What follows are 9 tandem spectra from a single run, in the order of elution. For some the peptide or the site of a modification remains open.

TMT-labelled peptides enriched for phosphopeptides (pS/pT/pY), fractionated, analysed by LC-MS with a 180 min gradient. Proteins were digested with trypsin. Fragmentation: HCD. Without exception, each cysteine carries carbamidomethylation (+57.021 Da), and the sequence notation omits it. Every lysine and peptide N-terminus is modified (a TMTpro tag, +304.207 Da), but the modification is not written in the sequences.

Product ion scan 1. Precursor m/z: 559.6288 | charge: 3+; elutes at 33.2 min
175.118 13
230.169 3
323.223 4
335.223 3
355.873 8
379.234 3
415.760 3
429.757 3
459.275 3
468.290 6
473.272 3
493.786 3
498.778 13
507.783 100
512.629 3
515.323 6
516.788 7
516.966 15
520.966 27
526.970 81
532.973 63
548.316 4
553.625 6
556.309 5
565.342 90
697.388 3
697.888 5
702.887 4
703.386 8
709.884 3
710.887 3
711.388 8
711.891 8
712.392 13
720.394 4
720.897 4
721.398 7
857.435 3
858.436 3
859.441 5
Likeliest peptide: RAPQTSS[Phospho]PPPVR (high, 98%)
Intensity explained: 59%
Assignments: {"y1": 175.12, "y4": 468.29, "y5": 565.34, "b4^2": 379.23, "b5^2": 429.76, "b6^2": 473.27, "y5-17": 548.32, "y7-98": 721.40, "b2-17": 515.32, "b7-98^2": 507.78, "b8-98^2": 556.31, "parent-98^3": 526.97, "parent-18^3": 553.63}

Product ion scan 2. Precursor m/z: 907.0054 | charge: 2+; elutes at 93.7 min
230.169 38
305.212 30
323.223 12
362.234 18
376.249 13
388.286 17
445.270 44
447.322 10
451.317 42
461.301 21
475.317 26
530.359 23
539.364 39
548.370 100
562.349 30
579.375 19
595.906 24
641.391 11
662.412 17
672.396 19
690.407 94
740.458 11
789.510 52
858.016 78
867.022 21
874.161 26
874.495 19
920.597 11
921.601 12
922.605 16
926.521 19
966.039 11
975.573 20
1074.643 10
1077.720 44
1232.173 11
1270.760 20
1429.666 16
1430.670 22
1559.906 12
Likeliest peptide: AS[Phospho]PVVGEPLQK (high, 99%)
Intensity explained: 37%
Assignments: {"y1": 451.32, "y2": 579.38, "y4": 789.51, "y6": 975.57, "y7": 1074.64, "y9": 1270.76, "b1": 376.25, "y2-17": 562.35, "b2-98": 445.27, "b4-98": 641.39, "b5-98": 740.46, "b7-98": 926.52, "parent-98^2": 858.02, "cleaved tag": 305.21}

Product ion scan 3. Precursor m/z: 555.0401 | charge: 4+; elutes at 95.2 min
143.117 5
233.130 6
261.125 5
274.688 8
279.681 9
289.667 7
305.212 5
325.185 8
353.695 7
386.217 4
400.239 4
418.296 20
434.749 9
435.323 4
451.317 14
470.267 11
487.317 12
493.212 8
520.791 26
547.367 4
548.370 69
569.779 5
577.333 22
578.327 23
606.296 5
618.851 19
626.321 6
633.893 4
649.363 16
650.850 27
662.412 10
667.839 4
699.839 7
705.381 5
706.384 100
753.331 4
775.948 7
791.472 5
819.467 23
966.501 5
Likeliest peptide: LCAGIM[Oxidation]ITAS[Phospho]HNPK (high, 98%)
Intensity explained: 80%
Assignments: {"y1": 451.32, "y2": 548.37, "y2^2": 274.69, "y3": 662.41, "y4^2": 400.24, "y7^2": 569.78, "y8^2": 626.32, "y9^2": 699.84, "b1": 418.30, "b2": 578.33, "b3": 649.36, "b4": 706.38, "b5": 819.47, "b6": 966.50, "y5-98^2": 434.75, "y6-98^2": 470.27, "y7-98^2": 520.79, "y8-98^2": 577.33, "y9-98^2": 650.85, "y9-64^2": 667.84, "a5": 791.47, "int. IM[Oxidation]-28": 233.13, "int. IM[Oxidation]": 261.13, "cleaved tag": 305.21}

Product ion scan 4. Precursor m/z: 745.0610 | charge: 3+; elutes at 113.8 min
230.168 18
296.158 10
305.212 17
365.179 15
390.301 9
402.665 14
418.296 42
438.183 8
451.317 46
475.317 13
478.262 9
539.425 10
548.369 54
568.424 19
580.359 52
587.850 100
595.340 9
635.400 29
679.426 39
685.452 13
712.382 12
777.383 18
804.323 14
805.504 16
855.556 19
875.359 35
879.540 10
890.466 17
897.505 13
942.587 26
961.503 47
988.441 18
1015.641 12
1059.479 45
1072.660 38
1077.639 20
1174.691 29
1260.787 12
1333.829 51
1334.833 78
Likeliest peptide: S[Phospho]M[Oxidation]GGAAIAPPTSLVEK (fairly high, 85%); alternatively none of these (very low, 15%)
Intensity explained: 50%
Assignments: {"y1": 451.32, "y2": 580.36, "y3": 679.43, "y5": 879.54, "y7": 1077.64, "y8": 1174.69, "y8^2": 587.85, "b5": 804.32, "b6": 875.36, "b7": 988.44, "b8": 1059.48, "b6-98": 777.38, "b7-98": 890.47, "b8-98": 961.50, "int. PPT": 296.16, "int. PPTSLV": 595.34, "cleaved tag": 305.21}

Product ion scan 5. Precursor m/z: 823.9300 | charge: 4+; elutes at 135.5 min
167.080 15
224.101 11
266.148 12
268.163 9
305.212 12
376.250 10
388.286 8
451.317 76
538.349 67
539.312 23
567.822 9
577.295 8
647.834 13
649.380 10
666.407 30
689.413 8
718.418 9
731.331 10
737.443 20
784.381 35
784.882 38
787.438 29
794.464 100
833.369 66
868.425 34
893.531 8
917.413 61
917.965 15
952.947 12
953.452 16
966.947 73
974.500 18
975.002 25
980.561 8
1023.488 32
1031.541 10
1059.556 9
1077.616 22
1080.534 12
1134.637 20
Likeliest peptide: AGWVS[Phospho]PCHLSGEPAVLLGPSVGAQSK (high, 98%)
Intensity explained: 89%
Assignments: {"y1": 451.32, "y2": 538.35, "y3": 666.41, "y4": 737.44, "y5": 794.46, "y6": 893.53, "y7": 980.56, "y8": 1077.62, "y8^2": 539.31, "y9": 1134.64, "y9^2": 567.82, "b1": 376.25, "b4": 718.42, "b12^2": 833.37, "b14^2": 917.41, "b15^2": 966.95, "b16^2": 1023.49, "y3-17": 649.38, "b5-98": 787.44, "b9-98^2": 647.83, "b10-18^2": 731.33, "b12-98^2": 784.38, "b14-98^2": 868.43, "b15-98^2": 917.97, "b16-98^2": 974.50, "b18-98^2": 1059.56, "int. PAV": 268.16, "cleaved tag": 305.21, "b12-98^2 iso1": 784.88, "b16-98^2 iso1": 975.00}

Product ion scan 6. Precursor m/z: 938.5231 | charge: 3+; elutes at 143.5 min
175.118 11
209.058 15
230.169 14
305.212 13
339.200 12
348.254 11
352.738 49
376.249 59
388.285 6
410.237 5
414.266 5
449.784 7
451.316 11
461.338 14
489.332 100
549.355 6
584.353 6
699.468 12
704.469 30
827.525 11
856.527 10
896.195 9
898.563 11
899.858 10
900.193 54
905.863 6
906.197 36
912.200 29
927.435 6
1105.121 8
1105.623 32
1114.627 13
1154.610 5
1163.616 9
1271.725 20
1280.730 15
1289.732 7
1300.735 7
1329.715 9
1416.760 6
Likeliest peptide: AIPLQASSLDDISLLST[Phospho]PKR (low, 55%); alternatively AIPLQASSLDDISLLS[Phospho]TPKR (very low, 20%); alternatively AIPLQASSLDDIS[Phospho]LLSTPKR (very low, 10%); alternatively none of these (very low, 15%)
Assignments, taking the likeliest candidate: {"y1": 175.12, "y3": 704.47, "y3^2": 352.74, "b1": 376.25, "b2": 489.33, "b4": 699.47, "b5": 827.53, "b6": 898.56, "b10": 1300.74, "y18-17^2": 1154.61, "a1": 348.25, "a2": 461.34, "parent-98^3": 905.86, "int. PLQ": 339.20, "int. PLQA": 410.24, "cleaved tag": 305.21}

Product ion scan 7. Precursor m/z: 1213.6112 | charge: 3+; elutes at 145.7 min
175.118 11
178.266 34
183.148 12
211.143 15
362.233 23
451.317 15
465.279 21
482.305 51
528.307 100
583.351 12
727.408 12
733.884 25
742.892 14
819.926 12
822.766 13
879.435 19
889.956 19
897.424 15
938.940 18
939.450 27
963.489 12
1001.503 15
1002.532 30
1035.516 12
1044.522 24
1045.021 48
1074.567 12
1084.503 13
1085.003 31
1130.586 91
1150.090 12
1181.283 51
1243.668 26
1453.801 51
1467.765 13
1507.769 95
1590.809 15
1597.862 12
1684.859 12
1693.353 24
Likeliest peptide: GPS[Phospho]PRPPAAAYDTAGTFGSPLLGAGGSAFTPPLR (fairly high, 90%)
Intensity explained: 65%
Assignments: {"y1": 175.12, "y4": 482.31, "y5": 583.35, "y10": 1002.53, "y12": 1130.59, "y13": 1243.67, "y15": 1453.80, "y15^2": 727.41, "y17": 1597.86, "b1": 362.23, "b5": 879.44, "b15^2": 897.42, "y4-17": 465.28, "b3-98": 528.31, "b12-98^2": 733.88, "b14-98^2": 819.93, "b16-18^2": 938.94, "b19-98^2": 1044.52, "b19-18^2": 1084.50, "b19-17^2": 1085.00, "int. PL-28": 183.15, "int. PL": 211.14, "b16-18^2 iso1": 939.45, "b19-98^2 iso1": 1045.02}

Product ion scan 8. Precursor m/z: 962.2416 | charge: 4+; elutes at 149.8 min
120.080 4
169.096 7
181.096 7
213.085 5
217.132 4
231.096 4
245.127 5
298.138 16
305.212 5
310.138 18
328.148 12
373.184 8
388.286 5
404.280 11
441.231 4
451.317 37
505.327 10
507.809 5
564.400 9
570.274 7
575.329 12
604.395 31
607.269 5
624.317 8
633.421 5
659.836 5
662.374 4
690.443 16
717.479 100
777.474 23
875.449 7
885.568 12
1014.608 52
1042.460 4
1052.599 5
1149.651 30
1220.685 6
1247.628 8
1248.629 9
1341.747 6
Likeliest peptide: VTVLPAEPTEIEASQADIETEAPFQSGS[Phospho]LK (high, 98%)
Intensity explained: 94%
Assignments: {"y1": 451.32, "y2": 564.40, "y5": 875.45, "y8": 1247.63, "y8^2": 624.32, "y9^2": 659.84, "b1": 404.28, "b2": 505.33, "b3": 604.40, "b4": 717.48, "b6": 885.57, "b7": 1014.61, "b10": 1341.75, "y3-98": 633.42, "y4-98": 690.44, "y5-98": 777.47, "y7-98": 1052.60, "y8-98": 1149.65, "y8-98^2": 575.33, "y9-98": 1220.69, "int. PA": 169.10, "int. TE-18": 213.09, "int. PF-28": 217.13, "int. TE": 231.10, "int. PF": 245.13, "int. PAE": 298.14, "int. EPT-18": 310.14, "int. EPT": 328.15, "int. PFQ": 373.18, "int. PTEI": 441.23, "int. PTEIE": 570.27, "immonium F": 120.08, "cleaved tag": 305.21, "y8 iso1": 1248.63}

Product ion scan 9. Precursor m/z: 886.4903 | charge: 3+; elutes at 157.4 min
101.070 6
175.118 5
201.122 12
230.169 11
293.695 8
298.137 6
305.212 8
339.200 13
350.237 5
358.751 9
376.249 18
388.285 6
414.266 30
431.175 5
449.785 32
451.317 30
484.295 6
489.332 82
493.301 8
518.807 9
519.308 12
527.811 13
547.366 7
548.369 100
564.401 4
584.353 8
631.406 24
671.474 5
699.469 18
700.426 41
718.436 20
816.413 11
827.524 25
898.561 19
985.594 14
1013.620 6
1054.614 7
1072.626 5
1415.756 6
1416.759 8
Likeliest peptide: AIPLQASSLDDISLLST[Phospho]PK (fairly high, 95%); alternatively AIPLQASSLDDISLLS[Phospho]TPK (very low, 5%)
Intensity explained: 66%
Assignments, taking the likeliest candidate: {"y1": 451.32, "y2": 548.37, "y4": 816.41, "b1": 376.25, "b2": 489.33, "b4": 699.47, "b5": 827.52, "b6": 898.56, "b7": 985.59, "b8": 1072.63, "b11": 1415.76, "y3-98": 631.41, "y4-98": 718.44, "b8-18": 1054.61, "a4": 671.47, "int. SL": 201.12, "int. PLQ": 339.20, "int. SLDD": 431.18, "immonium Q": 101.07, "cleaved tag": 305.21, "b11 iso1": 1416.76}